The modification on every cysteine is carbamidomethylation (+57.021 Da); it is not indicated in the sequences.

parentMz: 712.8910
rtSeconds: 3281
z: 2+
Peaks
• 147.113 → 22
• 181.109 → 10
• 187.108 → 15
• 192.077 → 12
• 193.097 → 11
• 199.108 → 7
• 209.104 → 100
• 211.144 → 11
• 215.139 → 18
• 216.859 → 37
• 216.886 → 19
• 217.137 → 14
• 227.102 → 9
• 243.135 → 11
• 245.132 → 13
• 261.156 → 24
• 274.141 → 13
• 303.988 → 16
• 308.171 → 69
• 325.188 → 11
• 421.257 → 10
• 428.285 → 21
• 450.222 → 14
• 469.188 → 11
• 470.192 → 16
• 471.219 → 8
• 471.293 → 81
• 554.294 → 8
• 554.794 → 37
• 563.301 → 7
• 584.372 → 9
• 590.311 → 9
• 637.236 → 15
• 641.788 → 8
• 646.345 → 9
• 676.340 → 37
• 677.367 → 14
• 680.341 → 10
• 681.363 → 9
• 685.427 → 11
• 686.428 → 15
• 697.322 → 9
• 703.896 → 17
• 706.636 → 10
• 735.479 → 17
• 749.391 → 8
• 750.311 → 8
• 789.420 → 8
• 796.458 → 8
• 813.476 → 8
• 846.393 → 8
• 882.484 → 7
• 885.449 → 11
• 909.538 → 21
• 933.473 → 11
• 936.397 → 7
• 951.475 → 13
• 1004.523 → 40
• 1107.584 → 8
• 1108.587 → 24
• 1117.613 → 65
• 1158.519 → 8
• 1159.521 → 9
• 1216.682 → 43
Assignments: 147.113 y1, 450.222 y4, 563.301 y5, 933.473 y8, 1004.523 y9, 1117.613 y10, 1216.682 y11, 677.367 y12 2+, 209.104 b2, 308.171 b3, 421.257 b4, 749.391 b7, 181.109 a2, 703.896 parent-H2O 2+
Proposed peptides:
- AHVIAQELLSSEK - 99%
Modifications: none
Molecular formula: C62H105N17O21
Calculated mass: 1423.7671 Da
Mass error: +0.2 ppm
Bonds covered: 9 of 12
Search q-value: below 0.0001
Source protein: FYVE, RhoGEF and PH domain containing 5 (FGD5, F1MUW3)
Protein positions: 927-939
Protein's organism: Bos taurus
Neutral mass: 1423.767 Da
Likely interfering peptide: GYKPPDEGPSEYQTIPLNK, 3+, precursor 711.69. Ions: 261.156 y2, 471.293 y4, 584.372 y5, 685.427 y6, 813.476 y7

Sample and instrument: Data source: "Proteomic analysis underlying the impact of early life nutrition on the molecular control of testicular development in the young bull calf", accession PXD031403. In terms of species, the sample is from Bos taurus. Sample conditions: material: testes parenchyma. For digestion, trypsin was used. The peptide ions were fragmented by HCD; the mass spectrometer was Q Exactive.